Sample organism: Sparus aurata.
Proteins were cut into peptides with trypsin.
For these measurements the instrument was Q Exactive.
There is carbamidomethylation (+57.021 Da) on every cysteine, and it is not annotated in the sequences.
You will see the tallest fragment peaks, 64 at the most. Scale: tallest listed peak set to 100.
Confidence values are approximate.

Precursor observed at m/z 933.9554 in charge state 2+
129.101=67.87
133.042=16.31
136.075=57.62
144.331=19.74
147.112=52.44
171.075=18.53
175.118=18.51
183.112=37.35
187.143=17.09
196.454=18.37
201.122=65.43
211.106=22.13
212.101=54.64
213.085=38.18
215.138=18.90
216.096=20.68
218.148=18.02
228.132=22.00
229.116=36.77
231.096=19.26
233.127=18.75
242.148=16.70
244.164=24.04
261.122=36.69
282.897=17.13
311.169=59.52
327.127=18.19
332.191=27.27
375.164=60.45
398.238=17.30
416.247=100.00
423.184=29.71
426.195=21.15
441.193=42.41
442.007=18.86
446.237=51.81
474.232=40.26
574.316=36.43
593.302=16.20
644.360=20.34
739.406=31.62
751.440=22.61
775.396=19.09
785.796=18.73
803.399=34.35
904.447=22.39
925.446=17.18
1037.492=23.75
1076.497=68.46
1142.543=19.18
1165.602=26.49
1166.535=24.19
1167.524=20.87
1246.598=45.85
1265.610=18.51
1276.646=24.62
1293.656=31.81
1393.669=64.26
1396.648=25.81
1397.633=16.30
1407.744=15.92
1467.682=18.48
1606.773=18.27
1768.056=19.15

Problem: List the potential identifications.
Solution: YPNVFGIGDCTNLPTAK (near certain)

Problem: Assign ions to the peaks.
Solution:
* 129.101 = y(1)-H2O
* 133.042 = immonium C(cam)
* 136.075 = immonium Y
* 147.112 = y(1)
* 201.122 = y(2)-NH3
* 218.148 = y(2)
* 228.132 = int GIG
* 233.127 = a(2)
* 261.122 = b(2)
* 311.169 = int PNV
* 375.164 = b(3)
* 398.238 = y(4)-H2O
* 416.247 = y(4)
* 446.237 = a(4)
* 474.232 = b(4)
* 904.447 = y(8)
* 1076.497 = y(10)
* 1246.598 = y(12)
* 1393.669 = y(13)
* 1606.773 = y(15)

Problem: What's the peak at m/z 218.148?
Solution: Peak at m/z 218.148, assigned y(2): the last 2 residues (AK), charge 1+.